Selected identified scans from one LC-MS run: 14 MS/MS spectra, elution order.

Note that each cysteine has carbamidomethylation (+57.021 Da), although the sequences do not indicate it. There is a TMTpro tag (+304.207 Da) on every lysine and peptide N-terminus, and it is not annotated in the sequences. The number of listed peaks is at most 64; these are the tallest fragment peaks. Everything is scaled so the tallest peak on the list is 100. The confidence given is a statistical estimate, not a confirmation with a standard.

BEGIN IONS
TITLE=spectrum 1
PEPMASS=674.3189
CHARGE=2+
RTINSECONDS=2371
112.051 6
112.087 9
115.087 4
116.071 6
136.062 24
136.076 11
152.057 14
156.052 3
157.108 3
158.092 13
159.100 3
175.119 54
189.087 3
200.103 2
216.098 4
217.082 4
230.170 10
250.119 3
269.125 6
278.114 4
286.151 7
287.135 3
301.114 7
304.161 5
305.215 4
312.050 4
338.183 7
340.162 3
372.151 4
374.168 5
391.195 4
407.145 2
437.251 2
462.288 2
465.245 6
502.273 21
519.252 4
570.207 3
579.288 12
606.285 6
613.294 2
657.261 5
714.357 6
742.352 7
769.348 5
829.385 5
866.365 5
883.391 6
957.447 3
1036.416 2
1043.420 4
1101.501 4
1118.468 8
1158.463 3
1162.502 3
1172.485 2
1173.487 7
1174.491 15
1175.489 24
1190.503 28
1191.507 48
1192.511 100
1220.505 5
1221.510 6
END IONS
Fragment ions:
175.119 → y(1)
304.161 → y(2)
391.195 → y(3)
519.252 → y(4)
606.285 → y(5)
769.348 → y(6)
883.391 → y(7)
465.245 → b(1)
579.288 → b(2)
742.352 → b(3)
829.385 → b(4)
957.447 → b(5)
157.108 → y(1)-H2O
158.092 → y(1)-NH3
286.151 → y(2)-H2O
287.135 → y(2)-NH3
374.168 → y(3)-NH3
866.365 → y(7)-NH3
437.251 → a(1)
714.357 → a(3)
112.087 → imm. R-NH3
136.076 → imm. Y
305.215 → tag ion
Best candidate: CNYSQSER - 99%

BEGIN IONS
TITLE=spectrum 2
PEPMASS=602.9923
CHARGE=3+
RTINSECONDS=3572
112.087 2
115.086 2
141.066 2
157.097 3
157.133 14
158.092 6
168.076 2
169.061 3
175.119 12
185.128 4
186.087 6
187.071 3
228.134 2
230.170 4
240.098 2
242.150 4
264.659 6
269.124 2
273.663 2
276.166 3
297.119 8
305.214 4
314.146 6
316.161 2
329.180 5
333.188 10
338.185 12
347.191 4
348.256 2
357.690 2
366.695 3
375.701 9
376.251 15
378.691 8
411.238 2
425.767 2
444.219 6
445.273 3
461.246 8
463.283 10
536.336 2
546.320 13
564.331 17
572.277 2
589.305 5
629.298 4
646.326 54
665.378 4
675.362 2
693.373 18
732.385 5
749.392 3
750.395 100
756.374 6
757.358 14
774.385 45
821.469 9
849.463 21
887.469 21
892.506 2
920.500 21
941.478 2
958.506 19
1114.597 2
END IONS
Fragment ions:
175.119 → y(1)
276.166 → y(2)
333.188 → y(3)
461.246 → y(4)
589.305 → y(5)
646.326 → y(6)
774.385 → y(7)
887.469 → y(8)
958.506 → y(9)
1114.597 → y(11)
376.251 → b(1)
463.283 → b(2)
564.331 → b(3)
693.373 → b(4)
750.395 → b(5)
849.463 → b(6)
920.500 → b(7)
158.092 → y(1)-NH3
316.161 → y(3)-NH3
444.219 → y(4)-NH3
572.277 → y(5)-NH3
629.298 → y(6)-NH3
756.374 → y(7)-H2O
757.358 → y(7)-NH3
378.691 → y(7)-H2O²⁺
941.478 → y(9)-NH3
445.273 → b(2)-H2O
546.320 → b(3)-H2O
675.362 → b(4)-H2O
732.385 → b(5)-H2O
348.256 → a(1)
536.336 → a(3)
665.378 → a(4)
821.469 → a(6)
892.506 → a(7)
157.097 → internal GV
157.133 → internal AI-CO
169.061 → internal EG-H2O
185.128 → internal AI
186.087 → internal QG
187.071 → internal EG
228.134 → internal GVA
242.150 → internal IQ
314.146 → internal QGQ
112.087 → imm. R-NH3
305.214 → tag ion
Best candidate: ASTEGVAIQGQQGTR - 99%

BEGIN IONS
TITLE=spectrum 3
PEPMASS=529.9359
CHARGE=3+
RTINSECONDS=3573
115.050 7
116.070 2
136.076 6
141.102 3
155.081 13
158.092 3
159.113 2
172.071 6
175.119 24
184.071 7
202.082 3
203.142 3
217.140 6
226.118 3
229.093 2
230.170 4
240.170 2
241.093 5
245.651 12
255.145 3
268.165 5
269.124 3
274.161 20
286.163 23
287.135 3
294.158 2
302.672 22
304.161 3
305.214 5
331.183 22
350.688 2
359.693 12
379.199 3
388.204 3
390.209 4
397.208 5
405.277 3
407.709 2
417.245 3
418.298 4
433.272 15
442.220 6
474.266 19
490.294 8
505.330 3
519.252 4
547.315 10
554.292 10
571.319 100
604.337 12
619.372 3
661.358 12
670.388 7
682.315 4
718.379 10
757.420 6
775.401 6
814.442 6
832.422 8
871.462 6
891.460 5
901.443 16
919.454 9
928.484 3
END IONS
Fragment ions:
175.119 → y(1)
390.209 → y(3)
519.252 → y(4)
682.315 → y(5)
418.298 → b(1)
505.330 → b(2)
619.372 → b(3)
158.092 → y(1)-NH3
136.076 → imm. Y
305.214 → tag ion
Best candidate: LSNTGEYESQR - 90%
Probable second peptide in the scan: QGGGGGGGSVPGIER [z=3] - y(2) 304.161, y(3) 417.245, y(4) 474.266, b(2) 490.294, b(3) 547.315, y(5) 571.319, b(4) 604.337, b(5) 661.358, y(6) 670.388, b(6) 718.379, y(7) 757.420, b(7) 775.401, y(8) 814.442, b(8) 832.422, y(9) 871.462, b(9) 919.454, y(10) 928.484

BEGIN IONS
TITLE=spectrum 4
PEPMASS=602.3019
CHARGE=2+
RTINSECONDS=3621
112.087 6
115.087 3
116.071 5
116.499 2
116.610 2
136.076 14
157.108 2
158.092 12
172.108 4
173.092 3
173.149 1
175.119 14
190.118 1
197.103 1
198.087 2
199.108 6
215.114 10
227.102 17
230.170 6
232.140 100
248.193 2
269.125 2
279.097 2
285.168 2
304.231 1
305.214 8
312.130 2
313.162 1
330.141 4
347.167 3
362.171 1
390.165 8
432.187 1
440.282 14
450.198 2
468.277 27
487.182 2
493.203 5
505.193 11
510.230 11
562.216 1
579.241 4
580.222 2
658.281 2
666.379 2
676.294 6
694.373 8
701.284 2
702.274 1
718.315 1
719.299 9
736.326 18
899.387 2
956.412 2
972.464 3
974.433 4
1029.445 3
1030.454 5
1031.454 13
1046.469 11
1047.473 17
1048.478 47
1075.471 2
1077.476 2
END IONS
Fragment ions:
175.119 → y(1)
232.140 → y(2)
347.167 → y(3)
510.230 → y(4)
736.326 → y(6)
468.277 → b(1)
694.373 → b(3)
972.464 → b(5)
157.108 → y(1)-H2O
158.092 → y(1)-NH3
215.114 → y(2)-NH3
330.141 → y(3)-NH3
493.203 → y(4)-NH3
718.315 → y(6)-H2O
719.299 → y(6)-NH3
440.282 → a(1)
666.379 → a(3)
199.108 → internal PE-CO
227.102 → internal PE
279.097 → internal YD
390.165 → internal PEY
505.193 → internal PEYD
562.216 → internal PEYDG
112.087 → imm. R-NH3
136.076 → imm. Y
305.214 → tag ion
Best candidate: YPEYDGR - 99%

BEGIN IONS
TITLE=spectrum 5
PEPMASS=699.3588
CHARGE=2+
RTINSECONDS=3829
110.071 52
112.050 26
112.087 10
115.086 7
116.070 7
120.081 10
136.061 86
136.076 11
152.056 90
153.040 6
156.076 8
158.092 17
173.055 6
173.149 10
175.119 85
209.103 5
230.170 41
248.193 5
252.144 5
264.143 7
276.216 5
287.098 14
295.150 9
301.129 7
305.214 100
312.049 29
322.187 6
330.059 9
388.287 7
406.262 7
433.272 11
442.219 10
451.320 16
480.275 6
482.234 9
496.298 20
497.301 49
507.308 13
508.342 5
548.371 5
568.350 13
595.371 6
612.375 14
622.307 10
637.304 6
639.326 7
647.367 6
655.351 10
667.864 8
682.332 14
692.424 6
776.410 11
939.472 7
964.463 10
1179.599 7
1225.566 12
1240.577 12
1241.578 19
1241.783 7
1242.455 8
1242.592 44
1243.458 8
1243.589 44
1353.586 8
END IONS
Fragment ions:
175.119 → y(1)
322.187 → y(2)
622.307 → y(4)
964.463 → y(7)
647.367 → b(3)
776.410 → b(4)
939.472 → b(5)
158.092 → y(1)-NH3
442.219 → y(3)-NH3
406.262 → a(1)
110.071 → imm. H
112.087 → imm. R-NH3
120.081 → imm. F
136.076 → imm. Y
305.214 → tag ion
Best candidate: ENVEYHFR - 99%

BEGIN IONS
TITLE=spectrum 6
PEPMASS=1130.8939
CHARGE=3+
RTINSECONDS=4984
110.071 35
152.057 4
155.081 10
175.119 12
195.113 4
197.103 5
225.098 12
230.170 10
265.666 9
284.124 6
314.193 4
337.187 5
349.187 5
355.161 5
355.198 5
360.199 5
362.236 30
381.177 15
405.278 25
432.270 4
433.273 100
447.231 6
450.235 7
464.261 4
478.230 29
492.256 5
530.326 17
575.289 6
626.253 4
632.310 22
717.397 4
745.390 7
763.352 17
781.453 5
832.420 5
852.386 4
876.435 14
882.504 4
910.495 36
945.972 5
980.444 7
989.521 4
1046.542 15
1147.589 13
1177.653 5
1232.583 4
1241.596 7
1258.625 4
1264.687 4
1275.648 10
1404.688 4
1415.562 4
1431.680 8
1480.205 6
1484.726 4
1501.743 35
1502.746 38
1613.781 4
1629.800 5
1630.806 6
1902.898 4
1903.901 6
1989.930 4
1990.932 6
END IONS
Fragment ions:
175.119 → y(1)
360.199 → y(4)
447.231 → y(5)
575.289 → y(7)
632.310 → y(8)
763.352 → y(9)
876.435 → y(10)
989.521 → y(11)
1046.542 → y(12)
1147.589 → y(13)
1275.648 → y(14)
1404.688 → y(15)
1501.743 → y(16)
1629.800 → y(17)
1902.898 → y(20)
1989.930 → y(21)
362.236 → b(1)
433.273 → b(2)
530.326 → b(3)
781.453 → b(6)
910.495 → b(7)
1177.653 → b(10)
1264.687 → b(11)
1258.625 → y(14)-NH3
1484.726 → y(16)-NH3
1232.583 → y(26)-NH3²⁺
405.278 → a(2)
882.504 → a(7)
155.081 → internal PG
195.113 → internal PP
197.103 → internal SH-CO
225.098 → internal SH
284.124 → internal PGE
349.187 → internal PPPG
355.161 → internal EQP
355.198 → internal PGLS
381.177 → internal PPGE
478.230 → internal PPPGE
492.256 → internal PGLSH
110.071 → imm. H
1502.746 → y(16) isotope
1630.806 → y(17) isotope
1903.901 → y(20) isotope
1990.932 → y(21) isotope
Best candidate: GAPPPGEPGLSHSGSEQPEQTGLLMGGASGGAR - 99%

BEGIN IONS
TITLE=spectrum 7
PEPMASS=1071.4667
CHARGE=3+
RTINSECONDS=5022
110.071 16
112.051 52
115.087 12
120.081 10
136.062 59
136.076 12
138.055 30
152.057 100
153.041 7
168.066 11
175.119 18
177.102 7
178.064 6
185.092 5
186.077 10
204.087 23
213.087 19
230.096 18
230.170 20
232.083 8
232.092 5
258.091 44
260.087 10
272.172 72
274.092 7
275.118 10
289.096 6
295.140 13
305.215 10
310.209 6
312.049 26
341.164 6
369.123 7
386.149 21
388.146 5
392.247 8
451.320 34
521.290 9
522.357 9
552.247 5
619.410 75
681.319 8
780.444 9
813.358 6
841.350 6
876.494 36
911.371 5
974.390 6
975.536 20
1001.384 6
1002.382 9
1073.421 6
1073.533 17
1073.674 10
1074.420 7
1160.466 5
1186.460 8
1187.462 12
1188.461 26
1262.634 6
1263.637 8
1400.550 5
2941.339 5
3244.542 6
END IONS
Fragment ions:
451.320 → y(1)
522.357 → y(2)
619.410 → y(3)
310.209 → y(3)²⁺
876.494 → y(5)
392.247 → b(1)
521.290 → b(2)
681.319 → b(3)
841.350 → b(4)
1001.384 → b(5)
1186.460 → b(7)
813.358 → a(4)
386.149 → internal PCQ
120.081 → imm. F
136.076 → imm. Y
305.215 → tag ion
1187.462 → b(7) isotope
Best candidate: SECCCANPDYGFGEPCQPCPAK - 90%

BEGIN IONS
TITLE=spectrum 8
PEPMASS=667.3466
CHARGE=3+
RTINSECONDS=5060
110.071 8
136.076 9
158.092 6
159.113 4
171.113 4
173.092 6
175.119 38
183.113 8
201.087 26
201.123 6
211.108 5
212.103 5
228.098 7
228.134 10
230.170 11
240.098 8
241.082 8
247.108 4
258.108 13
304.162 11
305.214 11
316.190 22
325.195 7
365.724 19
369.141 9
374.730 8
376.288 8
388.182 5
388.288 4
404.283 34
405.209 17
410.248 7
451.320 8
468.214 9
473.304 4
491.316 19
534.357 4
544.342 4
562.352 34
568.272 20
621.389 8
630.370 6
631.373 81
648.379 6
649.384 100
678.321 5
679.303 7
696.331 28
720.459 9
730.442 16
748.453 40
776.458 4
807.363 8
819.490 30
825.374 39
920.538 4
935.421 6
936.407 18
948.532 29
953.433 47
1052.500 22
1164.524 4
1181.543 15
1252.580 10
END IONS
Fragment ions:
175.119 → y(1)
304.162 → y(2)
405.209 → y(3)
568.272 → y(4)
696.331 → y(5)
825.374 → y(6)
953.433 → y(7)
1052.500 → y(8)
1181.543 → y(9)
1252.580 → y(10)
404.283 → b(1)
491.316 → b(2)
562.352 → b(3)
649.384 → b(4)
748.453 → b(5)
819.490 → b(6)
948.532 → b(7)
158.092 → y(1)-NH3
388.182 → y(3)-NH3
678.321 → y(5)-H2O
679.303 → y(5)-NH3
807.363 → y(6)-H2O
935.421 → y(7)-H2O
936.407 → y(7)-NH3
468.214 → y(7)-H2O²⁺
1164.524 → y(9)-NH3
473.304 → b(2)-H2O
544.342 → b(3)-H2O
631.373 → b(4)-H2O
730.442 → b(5)-H2O
376.288 → a(1)
534.357 → a(3)
621.389 → a(4)
720.459 → a(5)
920.538 → a(7)
171.113 → internal VA
173.092 → internal AE-CO
201.087 → internal AE
228.134 → internal VQ
240.098 → internal QE-H2O
258.108 → internal QE
136.076 → imm. Y
305.214 → tag ion
Best candidate: VSASVAEVQEQYTER - 99%

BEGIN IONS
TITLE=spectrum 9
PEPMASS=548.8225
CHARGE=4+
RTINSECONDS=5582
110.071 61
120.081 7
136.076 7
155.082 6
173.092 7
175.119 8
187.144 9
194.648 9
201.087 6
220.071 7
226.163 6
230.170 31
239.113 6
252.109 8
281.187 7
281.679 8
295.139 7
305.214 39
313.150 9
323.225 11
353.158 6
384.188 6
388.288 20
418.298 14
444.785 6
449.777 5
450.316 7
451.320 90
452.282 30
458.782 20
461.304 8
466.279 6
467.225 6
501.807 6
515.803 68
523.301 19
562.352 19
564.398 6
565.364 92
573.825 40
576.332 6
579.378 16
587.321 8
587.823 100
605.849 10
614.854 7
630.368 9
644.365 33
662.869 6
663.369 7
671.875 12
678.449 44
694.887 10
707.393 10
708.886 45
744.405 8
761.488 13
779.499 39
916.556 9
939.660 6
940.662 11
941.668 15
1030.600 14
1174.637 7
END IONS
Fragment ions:
451.320 → y(1)
226.163 → y(1)²⁺
452.282 → b(1)
565.364 → b(2)
678.449 → b(3)
779.499 → b(4)
916.556 → b(5)
458.782 → b(5)²⁺
1030.600 → b(6)
515.803 → b(6)²⁺
614.854 → b(8)²⁺
671.875 → b(9)²⁺
707.393 → b(10)²⁺
761.488 → b(4)-H2O
449.777 → b(5)-H2O²⁺
605.849 → b(8)-H2O²⁺
662.869 → b(9)-H2O²⁺
155.082 → internal AT-H2O
173.092 → internal AT
239.113 → internal TH
252.109 → internal HN
295.139 → internal NPT-H2O
313.150 → internal NPT
353.158 → internal THN
384.188 → internal PTNA
110.071 → imm. H
120.081 → imm. F
305.214 → tag ion
663.369 → b(9)-H2O²⁺ isotope
Best candidate: FLITHNPTNATLNK - 99%

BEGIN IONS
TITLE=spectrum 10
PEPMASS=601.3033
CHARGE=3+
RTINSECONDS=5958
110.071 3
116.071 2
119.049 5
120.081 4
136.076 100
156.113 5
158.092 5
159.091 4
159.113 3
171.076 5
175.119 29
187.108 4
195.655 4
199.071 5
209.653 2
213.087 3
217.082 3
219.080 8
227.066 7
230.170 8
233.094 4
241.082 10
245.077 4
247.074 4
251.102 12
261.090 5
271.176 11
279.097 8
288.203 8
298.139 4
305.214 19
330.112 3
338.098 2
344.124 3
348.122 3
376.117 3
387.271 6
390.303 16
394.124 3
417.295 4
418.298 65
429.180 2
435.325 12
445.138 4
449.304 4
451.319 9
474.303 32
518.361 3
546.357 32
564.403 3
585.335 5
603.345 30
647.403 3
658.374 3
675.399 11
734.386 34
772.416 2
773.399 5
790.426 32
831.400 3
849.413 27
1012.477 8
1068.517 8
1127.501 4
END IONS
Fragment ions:
175.119 → y(1)
288.203 → y(2)
387.271 → y(3)
474.303 → y(4)
603.345 → y(5)
734.386 → y(6)
849.413 → y(7)
1012.477 → y(8)
1127.501 → y(9)
418.298 → b(1)
546.357 → b(2)
675.399 → b(3)
790.426 → b(4)
1068.517 → b(6)
158.092 → y(1)-NH3
271.176 → y(2)-NH3
585.335 → y(5)-H2O
831.400 → y(7)-H2O
658.374 → b(3)-NH3
772.416 → b(4)-H2O
773.399 → b(4)-NH3
390.303 → a(1)
518.361 → a(2)
647.403 → a(3)
159.113 → internal SV-CO
187.108 → internal SV
199.071 → internal ES-H2O
217.082 → internal ES
219.080 → internal DM-CO
227.066 → internal ED-H2O
233.094 → internal ME-CO
245.077 → internal ED
247.074 → internal DM
251.102 → internal DY-CO
261.090 → internal ME
279.097 → internal DY
330.112 → internal MES-H2O
348.122 → internal MES
376.117 → internal DME
394.124 → internal DYD
136.076 → imm. Y
305.214 → tag ion
Best candidate: LQEDYDMESVLR - 99%

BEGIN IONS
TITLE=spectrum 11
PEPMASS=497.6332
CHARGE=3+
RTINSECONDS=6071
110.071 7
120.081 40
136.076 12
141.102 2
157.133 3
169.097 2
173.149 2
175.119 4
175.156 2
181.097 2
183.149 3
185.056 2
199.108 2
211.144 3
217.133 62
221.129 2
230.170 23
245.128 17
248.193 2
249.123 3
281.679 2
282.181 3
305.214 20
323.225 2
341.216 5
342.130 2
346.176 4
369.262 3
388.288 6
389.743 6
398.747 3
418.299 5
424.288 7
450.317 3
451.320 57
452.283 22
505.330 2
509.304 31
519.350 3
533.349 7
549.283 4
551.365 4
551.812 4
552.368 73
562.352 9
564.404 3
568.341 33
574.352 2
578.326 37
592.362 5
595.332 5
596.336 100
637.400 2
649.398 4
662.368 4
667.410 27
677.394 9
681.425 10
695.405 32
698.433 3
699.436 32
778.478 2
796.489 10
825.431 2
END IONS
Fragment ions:
451.320 → y(1)
552.368 → y(2)
699.436 → y(3)
796.489 → y(4)
398.747 → y(4)²⁺
452.283 → b(1)
509.304 → b(2)
596.336 → b(3)
695.405 → b(4)
681.425 → y(3)-H2O
341.216 → y(3)-H2O²⁺
778.478 → y(4)-H2O
389.743 → y(4)-H2O²⁺
578.326 → b(3)-H2O
677.394 → b(4)-H2O
424.288 → a(1)
568.341 → a(3)
667.410 → a(4)
217.133 → internal PF-CO
221.129 → internal FT-CO
245.128 → internal PF
249.123 → internal FT
346.176 → internal PFT
120.081 → imm. F
305.214 → tag ion
Best candidate: FGSVPFTK - 99%

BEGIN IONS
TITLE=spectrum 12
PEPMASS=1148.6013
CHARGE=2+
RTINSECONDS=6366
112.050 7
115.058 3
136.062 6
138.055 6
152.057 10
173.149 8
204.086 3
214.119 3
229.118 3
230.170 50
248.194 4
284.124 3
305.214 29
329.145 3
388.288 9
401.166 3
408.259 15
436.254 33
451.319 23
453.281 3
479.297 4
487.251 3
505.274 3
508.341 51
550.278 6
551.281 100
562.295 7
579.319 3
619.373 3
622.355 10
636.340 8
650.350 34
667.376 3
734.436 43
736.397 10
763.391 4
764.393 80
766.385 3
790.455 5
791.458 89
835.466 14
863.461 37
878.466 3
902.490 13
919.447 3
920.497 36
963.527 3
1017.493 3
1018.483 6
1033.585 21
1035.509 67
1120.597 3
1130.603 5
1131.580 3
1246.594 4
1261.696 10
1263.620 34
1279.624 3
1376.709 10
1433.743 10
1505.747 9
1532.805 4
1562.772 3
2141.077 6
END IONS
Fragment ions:
451.319 → y(1)
508.341 → y(2)
734.436 → y(4)
791.458 → y(5)
1033.585 → y(7)
1261.696 → y(9)
1433.743 → y(11)
1532.805 → y(12)
436.254 → b(1)
551.281 → b(2)
650.350 → b(3)
764.393 → b(4)
863.461 → b(5)
1035.509 → b(7)
1263.620 → b(9)
1376.709 → b(10)
1505.747 → b(11)
1562.772 → b(12)
619.373 → y(3)-H2O
1017.493 → b(7)-H2O
1018.483 → b(7)-NH3
1246.594 → b(9)-NH3
408.259 → a(1)
622.355 → a(3)
736.397 → a(4)
835.466 → a(5)
214.119 → internal VN
229.118 → internal DI
284.124 → internal EGP
329.145 → internal DVN
401.166 → internal GDID
305.214 → tag ion
Best candidate: MDVNVGDIDIEGPEGK - 99%

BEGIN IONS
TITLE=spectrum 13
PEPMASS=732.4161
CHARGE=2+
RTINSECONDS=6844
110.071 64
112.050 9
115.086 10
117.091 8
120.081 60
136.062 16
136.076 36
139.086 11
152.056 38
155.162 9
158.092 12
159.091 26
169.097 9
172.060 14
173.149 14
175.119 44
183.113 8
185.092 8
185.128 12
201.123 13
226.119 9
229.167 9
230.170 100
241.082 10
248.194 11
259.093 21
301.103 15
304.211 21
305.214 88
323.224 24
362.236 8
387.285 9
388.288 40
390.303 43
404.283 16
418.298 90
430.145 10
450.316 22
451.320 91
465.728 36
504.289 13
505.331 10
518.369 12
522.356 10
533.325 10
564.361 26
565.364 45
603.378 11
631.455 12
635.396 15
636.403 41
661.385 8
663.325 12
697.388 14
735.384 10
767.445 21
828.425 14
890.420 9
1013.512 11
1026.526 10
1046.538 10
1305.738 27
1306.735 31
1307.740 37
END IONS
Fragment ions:
451.320 → y(1)
697.388 → y(3)
828.425 → y(4)
1046.538 → y(6)
418.298 → b(1)
565.364 → b(2)
636.403 → b(3)
767.445 → b(4)
1013.512 → b(6)
390.303 → a(1)
120.081 → imm. F
305.214 → tag ion
Best candidate: IFAMMDK - 99%

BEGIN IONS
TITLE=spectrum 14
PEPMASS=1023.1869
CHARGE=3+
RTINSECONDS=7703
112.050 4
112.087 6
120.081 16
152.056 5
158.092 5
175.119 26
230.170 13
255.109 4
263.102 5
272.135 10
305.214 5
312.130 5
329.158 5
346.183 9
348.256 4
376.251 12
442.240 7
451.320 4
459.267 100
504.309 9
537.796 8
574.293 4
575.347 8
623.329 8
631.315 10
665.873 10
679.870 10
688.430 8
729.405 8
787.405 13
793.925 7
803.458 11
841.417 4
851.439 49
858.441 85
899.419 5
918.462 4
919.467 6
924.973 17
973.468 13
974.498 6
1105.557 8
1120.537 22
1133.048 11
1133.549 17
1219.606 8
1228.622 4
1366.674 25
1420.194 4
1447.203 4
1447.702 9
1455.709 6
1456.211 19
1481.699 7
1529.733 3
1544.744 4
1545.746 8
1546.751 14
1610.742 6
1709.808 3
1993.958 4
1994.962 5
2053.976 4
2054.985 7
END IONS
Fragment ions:
175.119 → y(1)
346.183 → y(3)
459.267 → y(4)
574.293 → y(5)
631.315 → y(6)
787.405 → y(8)
858.441 → y(9)
973.468 → y(10)
1120.537 → y(11)
1219.606 → y(12)
1366.674 → y(13)
1481.699 → y(14)
1610.742 → y(15)
1709.808 → y(16)
1993.958 → y(19)
1133.048 → y(21)²⁺
376.251 → b(1)
504.309 → b(2)
575.347 → b(3)
688.430 → b(4)
803.458 → b(5)
537.796 → b(7)²⁺
623.329 → b(9)²⁺
679.870 → b(10)²⁺
729.405 → b(11)²⁺
793.925 → b(12)²⁺
851.439 → b(13)²⁺
924.973 → b(14)²⁺
974.498 → b(15)²⁺
1105.557 → b(17)²⁺
158.092 → y(1)-NH3
272.135 → y(2)-NH3
329.158 → y(3)-NH3
442.240 → y(4)-NH3
841.417 → y(9)-NH3
1228.622 → b(9)-NH3
348.256 → a(1)
263.102 → internal DF
112.087 → imm. R-NH3
120.081 → imm. F
305.214 → tag ion
1133.549 → y(21)²⁺ isotope
1994.962 → y(19) isotope
Best candidate: AQALDRDGNLVEDFVFDAGVGDIGNR - 99%

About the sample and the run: Sample organism: Homo sapiens. Digested with trypsin. Spectra were acquired by HCD fragmentation; the instrument was Orbitrap Exploris 480.